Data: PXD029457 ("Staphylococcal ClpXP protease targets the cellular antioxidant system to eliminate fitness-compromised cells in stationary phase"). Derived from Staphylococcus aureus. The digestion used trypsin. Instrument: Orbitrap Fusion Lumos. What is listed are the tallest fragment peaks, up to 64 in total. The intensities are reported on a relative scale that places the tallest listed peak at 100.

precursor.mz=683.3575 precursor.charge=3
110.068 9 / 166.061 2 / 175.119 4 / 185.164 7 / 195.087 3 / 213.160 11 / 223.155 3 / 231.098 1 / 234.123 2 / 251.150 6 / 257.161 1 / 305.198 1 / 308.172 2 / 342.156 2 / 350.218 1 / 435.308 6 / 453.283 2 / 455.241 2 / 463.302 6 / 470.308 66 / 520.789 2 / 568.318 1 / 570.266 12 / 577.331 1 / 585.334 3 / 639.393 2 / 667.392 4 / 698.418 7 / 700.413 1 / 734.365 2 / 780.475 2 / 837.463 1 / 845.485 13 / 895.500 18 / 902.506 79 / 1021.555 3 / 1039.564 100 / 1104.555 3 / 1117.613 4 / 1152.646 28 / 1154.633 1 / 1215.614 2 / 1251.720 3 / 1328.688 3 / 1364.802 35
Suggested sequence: TENIVYIGSSFHNNALLR
ID confidence: fairly high
Formula: C91H142N26O28 | Precursor error: +1.0 ppm | Explained intensity: 3% | Source protein: Type II pantothenate kinase (coaW, Q99SC8)
Fragment annotation:
175.119  y1
700.413  y6
837.463  y7
1215.614  y11
1328.688  y12
231.098  b2
Probably mixed in: LVIHGFLDPVVR, charge 2, m/z 682.91; its peaks: b2 213.160, b4 463.302, y4 470.308, y5 585.334, b6 667.392, y6 698.418, b7 780.475, y7 845.485, b8 895.500, y8 902.506, y9 1039.564, y10 1152.646, y11 1251.720